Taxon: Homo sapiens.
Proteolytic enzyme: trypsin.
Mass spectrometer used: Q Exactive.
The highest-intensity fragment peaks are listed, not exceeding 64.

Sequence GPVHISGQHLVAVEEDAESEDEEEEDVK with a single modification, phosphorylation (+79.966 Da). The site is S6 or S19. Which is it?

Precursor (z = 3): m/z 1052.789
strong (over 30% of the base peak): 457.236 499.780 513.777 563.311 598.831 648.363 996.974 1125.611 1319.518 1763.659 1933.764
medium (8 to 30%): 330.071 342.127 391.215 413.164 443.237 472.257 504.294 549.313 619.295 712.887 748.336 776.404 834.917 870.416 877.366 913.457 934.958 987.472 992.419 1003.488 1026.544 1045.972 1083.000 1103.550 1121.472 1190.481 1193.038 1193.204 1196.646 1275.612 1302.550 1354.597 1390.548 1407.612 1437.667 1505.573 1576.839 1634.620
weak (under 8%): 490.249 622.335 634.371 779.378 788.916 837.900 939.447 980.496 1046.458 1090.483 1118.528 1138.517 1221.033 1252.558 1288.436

Agreement with b9^2+ at 457.236, b10^2+ at 513.777 and b12^2+ at 598.831 is found for S19 but not for S6. It is on S19, making the peptide GPVHISGQHLVAVEEDAES(ph)EDEEEEDVK.

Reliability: 99%
Labelled peaks:
- 391.215: b4
- 457.236: b9^2+
- 490.249: y4
- 504.294: b5
- 513.777: b10^2+
- 563.311: b11^2+
- 598.831: b12^2+
- 619.295: y5
- 648.363: b13^2+
- 712.887: b14^2+
- 748.336: y6
- 776.404: b8
- 834.917: b16^2+
- 877.366: y7
- 913.457: b9
- 934.958: b18^2+
- 992.419: y8
- 1026.544: b10
- 1083.000: b20^2+
- 1125.611: b11
- 1190.481: y10-98
- 1196.646: b12
- 1288.436: y10
- 1319.518: y11-98
- 1390.548: y12-98
- 1505.573: y13-98
- 1634.620: y14-98
- 1763.659: y15-98
- 1933.764: y17-98